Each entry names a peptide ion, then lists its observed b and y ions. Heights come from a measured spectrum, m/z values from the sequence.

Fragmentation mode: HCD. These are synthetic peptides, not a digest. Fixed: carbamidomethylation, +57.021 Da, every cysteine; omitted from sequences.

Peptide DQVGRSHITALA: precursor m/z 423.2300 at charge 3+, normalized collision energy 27
203.139 5 y2
244.093 9 b2
390.691 22 b7^2+
447.233 16 b8^2+
497.757 49 b9^2+
533.275 100 b10^2+
576.828 2 y11^2+
589.817 11 b11^2+
780.375 12 b7
893.459 2 b8
1065.544 3 b10

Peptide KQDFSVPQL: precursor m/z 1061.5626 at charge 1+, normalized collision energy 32
257.161 7 b2
260.160 2 y2
357.213 37 y3
372.188 11 b3
456.282 5 y4
519.256 10 b4
606.288 14 b5
690.382 1 y6
705.357 100 b6
802.409 2 b7
930.468 5 b8

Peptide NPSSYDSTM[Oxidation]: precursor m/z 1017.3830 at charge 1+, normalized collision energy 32
166.053 84 y1
212.103 100 b2
267.101 98 y2
299.135 28 b3
354.133 36 y3
386.167 29 b4
469.160 28 y4
549.230 10 b5
632.223 30 y5
664.257 55 b6
719.255 25 y6
751.289 19 b7
903.340 63 y8

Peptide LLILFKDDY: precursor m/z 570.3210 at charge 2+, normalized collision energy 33
182.081 7 y1
227.175 100 b2
297.108 1 y2
340.259 18 b3
400.695 1 y6^2+
412.135 1 y3
453.344 1 b4
457.237 1 y7^2+
540.230 43 y4
687.298 70 y5
800.383 56 y6
913.467 51 y7
958.561 3 b8
1026.551 8 y8

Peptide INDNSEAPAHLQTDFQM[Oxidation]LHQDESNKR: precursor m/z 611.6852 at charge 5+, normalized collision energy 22
228.134 61 b2
252.648 7 y4^2+
317.169 21 y5^2+
343.161 20 b3
457.204 8 b4
507.242 8 y8^2+
516.912 13 y12^3+
563.784 7 y9^2+
631.623 10 y15^3+
637.301 15 y10^2+
645.807 13 b12^2+
701.331 22 y11^2+
771.034 100 y19^3+
774.865 13 y12^2+
794.713 92 y20^3+
832.378 23 y13^2+
837.728 34 y21^3+
866.738 47 y22^3+
904.753 14 y23^3+

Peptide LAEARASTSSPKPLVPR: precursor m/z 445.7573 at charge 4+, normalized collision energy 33
175.119 4 y1
185.128 7 b2
272.172 7 y2
291.192 18 y5^2+
371.240 8 y3
403.766 2 y7^2+
447.282 2 y8^2+
484.324 9 y4
489.619 10 y14^3+
532.634 27 y15^3+
556.313 50 y16^3+
581.377 100 y5
620.356 3 y12^2+
709.472 4 y6
806.525 6 y7

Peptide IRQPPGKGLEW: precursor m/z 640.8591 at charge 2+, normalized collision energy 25
205.097 11 y1
270.192 15 b2
334.140 8 y2
389.240 4 b7^2+
398.251 28 b3
417.751 4 b8^2+
447.224 2 y3
474.293 14 b9^2+
495.304 8 b4
504.245 4 y4
538.814 100 b10^2+
584.317 4 y10^2+
592.357 2 b5
649.378 7 b6
777.473 25 b7
786.414 8 y7
834.494 7 b8
883.467 20 y8
947.578 26 b9
1011.526 4 y9
1076.621 4 b10

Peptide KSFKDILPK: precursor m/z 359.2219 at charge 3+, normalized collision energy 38
147.113 37 y1
216.134 2 b2
244.166 100 y2
303.666 2 b5^2+
363.203 6 b3
474.282 2 y8^2+
491.298 2 b4
585.361 3 y5
606.325 1 b5
713.456 2 y6
719.409 1 b6

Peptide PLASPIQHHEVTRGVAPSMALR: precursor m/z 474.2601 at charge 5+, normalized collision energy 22
175.119 9 y1
180.124 9 y3^2+
211.144 10 b2
245.644 6 y4^2+
282.181 14 b3
288.203 20 y2
337.686 8 y6^2+
359.240 73 y3
369.213 6 b4
466.266 16 b5
490.281 32 y4
554.295 18 y15^3+
565.309 100 b16^3+
577.313 17 y5
596.981 24 y16^3+
597.660 10 b17^3+
605.322 8 b11^2+
626.671 82 b18^3+
667.027 6 y18^3+
670.351 7 b19^3+
762.408 9 b14^2+
762.409 9 y14^2+
939.503 4 b18^2+

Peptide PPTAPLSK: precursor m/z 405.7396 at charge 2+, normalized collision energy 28
147.113 25 y1
195.113 3 b2
234.145 18 y2
296.160 3 b3
357.213 100 y7^2+
367.198 12 b4
444.282 21 y4
515.319 10 y5
577.334 13 b6
616.366 18 y6
664.366 8 b7
713.419 79 y7